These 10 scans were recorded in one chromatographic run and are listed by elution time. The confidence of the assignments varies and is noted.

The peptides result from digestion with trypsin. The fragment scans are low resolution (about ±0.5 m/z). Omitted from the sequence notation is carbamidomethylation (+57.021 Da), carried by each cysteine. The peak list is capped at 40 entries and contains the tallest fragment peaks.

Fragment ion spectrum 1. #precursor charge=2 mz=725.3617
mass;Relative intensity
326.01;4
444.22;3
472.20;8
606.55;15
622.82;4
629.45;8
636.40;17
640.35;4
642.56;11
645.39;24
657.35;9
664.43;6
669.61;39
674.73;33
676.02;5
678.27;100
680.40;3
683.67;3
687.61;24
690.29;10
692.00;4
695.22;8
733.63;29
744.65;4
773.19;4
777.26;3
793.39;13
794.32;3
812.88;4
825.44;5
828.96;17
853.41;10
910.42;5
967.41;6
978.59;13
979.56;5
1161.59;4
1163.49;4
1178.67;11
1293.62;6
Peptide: no peptide assigned
Precursor neutral mass: 1448.709 Da

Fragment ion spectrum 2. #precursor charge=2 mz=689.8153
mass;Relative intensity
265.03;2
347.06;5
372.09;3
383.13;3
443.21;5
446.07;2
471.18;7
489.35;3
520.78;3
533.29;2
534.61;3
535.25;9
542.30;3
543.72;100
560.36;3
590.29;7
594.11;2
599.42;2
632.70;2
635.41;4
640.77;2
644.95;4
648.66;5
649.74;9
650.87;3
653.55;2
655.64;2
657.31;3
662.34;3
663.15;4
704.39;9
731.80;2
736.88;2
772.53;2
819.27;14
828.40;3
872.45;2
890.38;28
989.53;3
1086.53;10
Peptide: EYPVADNGSVS[Formyl]GR
Certainty: probable, 85%
Lower-ranked matches: something unlisted (unlikely, 15%)
Calculated monoisotopic mass: 1377.6161 Da; Precursor error: -0.0 ppm; Precursor neutral mass: 1377.616 Da
Fragment matches: y11^2+ = 543.72, y9 = 890.38, y8 = 819.27, y11 = 1086.53, y7 = 704.39, y11-18^2+ or y11-17^2+ = 535.25, y6 = 590.29, b4-18 = 471.18, y3 = 347.06, y10 = 989.53, b8-18 = 828.40, b6-18 = 657.31, b4 = 489.35, b5-18 = 542.30, b3-18 = 372.09, b5 = 560.36, a2 = 265.03, y5 = 533.29, y9-18 = 872.45

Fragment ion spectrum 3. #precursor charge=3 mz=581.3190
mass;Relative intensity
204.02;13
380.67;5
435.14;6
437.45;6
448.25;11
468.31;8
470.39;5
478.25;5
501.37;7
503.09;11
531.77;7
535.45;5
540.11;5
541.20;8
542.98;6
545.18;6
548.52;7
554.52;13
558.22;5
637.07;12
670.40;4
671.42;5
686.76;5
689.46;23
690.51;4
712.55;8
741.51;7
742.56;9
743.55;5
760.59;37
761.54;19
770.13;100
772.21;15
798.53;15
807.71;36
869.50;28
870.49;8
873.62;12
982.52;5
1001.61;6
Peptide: not identified
Precursor neutral mass: 1740.935 Da

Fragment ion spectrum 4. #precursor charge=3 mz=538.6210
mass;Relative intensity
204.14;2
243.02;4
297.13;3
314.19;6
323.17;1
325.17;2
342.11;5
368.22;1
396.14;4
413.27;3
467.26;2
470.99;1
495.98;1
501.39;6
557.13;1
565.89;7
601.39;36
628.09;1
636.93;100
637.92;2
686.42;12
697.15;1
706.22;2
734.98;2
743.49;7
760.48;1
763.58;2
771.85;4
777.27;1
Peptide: no peptide assigned
Precursor neutral mass: 1612.841 Da

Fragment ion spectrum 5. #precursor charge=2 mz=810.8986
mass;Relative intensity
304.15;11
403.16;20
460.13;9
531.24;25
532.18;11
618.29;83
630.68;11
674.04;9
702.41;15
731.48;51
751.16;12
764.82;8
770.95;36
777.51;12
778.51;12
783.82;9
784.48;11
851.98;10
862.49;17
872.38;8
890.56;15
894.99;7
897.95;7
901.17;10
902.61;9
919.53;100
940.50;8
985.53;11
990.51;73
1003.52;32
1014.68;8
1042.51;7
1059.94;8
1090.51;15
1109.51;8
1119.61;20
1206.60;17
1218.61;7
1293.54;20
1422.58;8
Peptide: no confident match
Precursor neutral mass: 1619.783 Da

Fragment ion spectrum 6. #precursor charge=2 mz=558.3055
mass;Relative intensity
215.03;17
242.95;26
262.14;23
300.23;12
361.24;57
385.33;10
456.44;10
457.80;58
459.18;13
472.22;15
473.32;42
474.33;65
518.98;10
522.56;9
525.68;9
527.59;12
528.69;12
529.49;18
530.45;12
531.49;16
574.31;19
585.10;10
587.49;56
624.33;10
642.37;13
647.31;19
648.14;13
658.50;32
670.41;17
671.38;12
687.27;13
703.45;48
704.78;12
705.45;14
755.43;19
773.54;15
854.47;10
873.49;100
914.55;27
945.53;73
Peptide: GLN[Deamidated]GDALIVSR
Certainty: confident, 98%
Calculated monoisotopic mass: 1114.5982 Da; Precursor error: -1.6 ppm; Precursor neutral mass: 1114.596 Da
Fragment matches: y9 = 945.53, y4 = 474.33, y3 = 361.24, y5 = 587.49, y9^2+ = 473.32, y6 = 658.50, y2 = 262.14, b8 = 755.43, y7 = 773.54, b7 = 642.37, b7-18 = 624.33, b9 = 854.47

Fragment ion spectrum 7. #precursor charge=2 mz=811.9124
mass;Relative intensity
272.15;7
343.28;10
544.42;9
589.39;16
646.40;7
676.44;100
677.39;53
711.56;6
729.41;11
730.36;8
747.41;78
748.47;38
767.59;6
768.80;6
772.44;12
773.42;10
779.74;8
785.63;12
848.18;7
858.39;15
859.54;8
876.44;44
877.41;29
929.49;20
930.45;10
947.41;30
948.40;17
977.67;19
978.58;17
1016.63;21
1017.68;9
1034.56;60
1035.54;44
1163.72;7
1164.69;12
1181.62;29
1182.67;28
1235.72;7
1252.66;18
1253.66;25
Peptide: AEAVAFGTEAPYLQR
Certainty: confident, 99%
Calculated monoisotopic mass: 1621.8100 Da; Precursor error: +0.1 ppm; Precursor neutral mass: 1621.810 Da
Fragment matches: y5 = 676.44, y6 or b8 = 747.41, y9 = 1034.56, y5 M+1 = 677.39, y9 M+1 = 1035.54, y7 = 876.44, b10 = 947.41, y10 = 1181.62, y7 M+1 = 877.41, b10-18 = 929.49, y8 = 977.67, y11 = 1252.66, b10 M+1 = 948.40, b6 = 589.39, b9-18 = 858.39, y10-17 = 1164.69, b8-18 or y6-18 = 729.41, a4 = 343.28, b10-18 M+1 = 930.45, y11-17 = 1235.72, y10-18 = 1163.72, b3 = 272.15, b7 = 646.40, y14-18^2+ = 767.59

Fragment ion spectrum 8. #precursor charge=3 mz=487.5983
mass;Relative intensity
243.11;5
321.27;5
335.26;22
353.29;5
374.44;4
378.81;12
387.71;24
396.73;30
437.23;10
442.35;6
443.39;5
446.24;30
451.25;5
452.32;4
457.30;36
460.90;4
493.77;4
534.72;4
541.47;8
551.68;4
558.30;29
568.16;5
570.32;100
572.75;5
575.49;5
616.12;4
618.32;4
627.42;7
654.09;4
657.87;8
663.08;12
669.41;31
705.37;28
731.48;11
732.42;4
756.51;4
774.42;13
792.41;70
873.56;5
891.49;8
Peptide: KGGAE[Methyl]IVSFTYFK
Certainty: possible, 55%
Lower-ranked matches: K[Methyl]GGAEIVSFTYFK (unlikely, 25%); something unlisted (unlikely, 20%)
Too few site-determining ions to place the modification firmly.
Precursor neutral mass: 1459.773 Da
Fragment matches for the leading candidate: b6 = 570.32, y6 = 792.41, y3 or b5 = 457.30, b7 = 669.41, y6^2+ = 396.73, y7^2+ = 446.24, y4 = 558.30, y5 = 705.37, y6-18^2+ = 387.71, b7^2+ = 335.26, y6-18 = 774.42, b8^2+ = 378.81, y7-18^2+ = 437.23, y7 = 891.49, y5^2+ = 353.29, b3 = 243.11, b8 = 756.51

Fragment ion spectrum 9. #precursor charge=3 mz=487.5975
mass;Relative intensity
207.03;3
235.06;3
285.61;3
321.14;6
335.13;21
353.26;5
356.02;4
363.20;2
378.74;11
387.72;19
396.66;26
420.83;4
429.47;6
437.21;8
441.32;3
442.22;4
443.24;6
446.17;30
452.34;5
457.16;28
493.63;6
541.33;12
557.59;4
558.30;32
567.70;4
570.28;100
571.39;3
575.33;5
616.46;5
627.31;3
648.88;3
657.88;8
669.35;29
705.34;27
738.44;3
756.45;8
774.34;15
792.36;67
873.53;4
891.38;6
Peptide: K[Methyl]GGAEIVSFTYFK
Certainty: possible, 50%
Lower-ranked matches: KGGAE[Methyl]IVSFTYFK (unlikely, 30%); something unlisted (unlikely, 20%)
Too few site-determining ions to place the modification firmly.
Precursor neutral mass: 1459.771 Da
Fragment matches for the leading candidate: b6 = 570.28, y6 = 792.36, y4 = 558.30, y7^2+ = 446.17, b7 = 669.35, y3 or b5 = 457.16, y5 = 705.34, y6^2+ = 396.66, b7^2+ = 335.13, y6-18^2+ = 387.72, y6-18 = 774.34, y4-17 = 541.33, b8^2+ = 378.74, b12^2+ = 657.88, b8 = 756.45, y7-18^2+ = 437.21, y7 = 891.38, b9-18^2+ = 443.24, y5^2+ = 353.26, b9^2+ = 452.34, b6 M+1 = 571.39, b8-18 = 738.44, b6^2+ = 285.61

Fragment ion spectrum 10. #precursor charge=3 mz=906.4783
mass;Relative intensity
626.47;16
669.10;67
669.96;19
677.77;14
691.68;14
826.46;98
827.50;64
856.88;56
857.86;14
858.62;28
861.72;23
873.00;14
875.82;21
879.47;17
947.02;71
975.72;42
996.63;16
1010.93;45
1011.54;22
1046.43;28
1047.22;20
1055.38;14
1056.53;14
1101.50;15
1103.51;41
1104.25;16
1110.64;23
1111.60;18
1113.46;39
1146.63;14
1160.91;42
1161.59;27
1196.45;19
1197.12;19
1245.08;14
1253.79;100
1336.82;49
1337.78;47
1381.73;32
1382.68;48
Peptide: VLNADNAAYAHQLPENVAPLVAELGAG
Certainty: likely, 80%
Lower-ranked matches: something unlisted (unlikely, 20%)
Precursor neutral mass: 2716.413 Da
Fragment matches: y9 = 826.46, y9 M+1 = 827.50, y14 = 1336.82, y14 M+1 = 1337.78, y20^2+ = 1010.93, y23^2+ = 1160.91, y22^2+ = 1103.51, b13 = 1381.73, y21^2+ = 1046.43, y12 = 1110.64, b16^2+ = 861.72, y24^2+ = 1196.45, y12 M+1 = 1111.60, y10-18 = 879.47, y11 = 996.63, b21^2+ = 1101.50, b13^2+ = 691.68